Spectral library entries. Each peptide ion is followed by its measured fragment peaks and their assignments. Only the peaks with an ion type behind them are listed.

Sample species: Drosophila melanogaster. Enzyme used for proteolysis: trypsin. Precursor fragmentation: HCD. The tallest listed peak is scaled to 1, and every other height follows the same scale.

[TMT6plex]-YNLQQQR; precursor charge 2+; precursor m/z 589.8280
101.071(0.191)(immonium Q)  112.087(0.084)(immonium R-NH3)  136.076(0.194)(immonium Y)
158.093(0.227)(y1-NH3)  175.119(0.595)(y1)  200.139(0.151)(internal NL-CO)
228.134(0.115)(internal NL)  230.171(1.000)(whole tag)  257.125(0.142)(internal QQ)
286.151(0.099)(y2-NH3)  303.178(0.097)(y2)  365.238(0.192)(a1)
393.233(0.259)(b1)  479.281(0.205)(a2)  507.277(0.751)(b2)
592.366(0.201)(a3)  620.362(0.294)(b3)  748.419(0.183)(b4)
786.423(0.102)(y6)
Certainty: confident, 99%